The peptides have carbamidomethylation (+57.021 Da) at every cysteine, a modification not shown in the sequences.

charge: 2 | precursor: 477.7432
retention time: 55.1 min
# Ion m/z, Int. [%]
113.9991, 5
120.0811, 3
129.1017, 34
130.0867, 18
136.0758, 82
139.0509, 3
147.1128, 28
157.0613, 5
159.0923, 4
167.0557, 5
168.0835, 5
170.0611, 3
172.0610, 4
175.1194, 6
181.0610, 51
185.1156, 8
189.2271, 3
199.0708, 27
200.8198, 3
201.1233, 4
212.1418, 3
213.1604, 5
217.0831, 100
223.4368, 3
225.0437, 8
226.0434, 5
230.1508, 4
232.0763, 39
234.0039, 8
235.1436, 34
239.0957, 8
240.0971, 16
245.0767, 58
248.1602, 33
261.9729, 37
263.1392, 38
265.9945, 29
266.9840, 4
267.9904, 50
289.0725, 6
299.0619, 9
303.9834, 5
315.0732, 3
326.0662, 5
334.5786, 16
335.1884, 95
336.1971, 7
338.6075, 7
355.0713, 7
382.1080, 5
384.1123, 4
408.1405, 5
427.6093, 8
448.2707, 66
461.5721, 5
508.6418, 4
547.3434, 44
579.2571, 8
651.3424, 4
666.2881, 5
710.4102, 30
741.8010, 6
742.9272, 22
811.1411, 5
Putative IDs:
- DEYVLSTK - 0.99
Modified residues: none
Theoretical neutral mass: 953.4706 Da
Mass error: +1.3 ppm
Matched intensity: 58%
Observed mass: 953.472 Da
Order not fixed by the main ion series: D1-E2
Ions assigned: 129.10 = y1-H2O; 130.09 = y1-NH3; 136.08 = imm. Y; 147.11 = y1; 201.12 = int(LS); 213.16 = int(VL); 217.08 = a2; 230.15 = y2-H2O; 235.14 = int(YV-CO); 245.08 = b2; 248.16 = y2; 263.14 = int(YV); 335.19 = y3; 408.14 = b3; 448.27 = y4; 547.34 = y5; 710.41 = y6

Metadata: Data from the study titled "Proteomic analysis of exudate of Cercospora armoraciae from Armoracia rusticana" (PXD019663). The sample is from Cercospora armoraciae. Sample conditions: material: hyphal exudate droplets; medium: potato dextrose agar; time: 20 days growth. Enzymatic digestion was performed using trypsin. For these measurements the instrument was Orbitrap Fusion Lumos.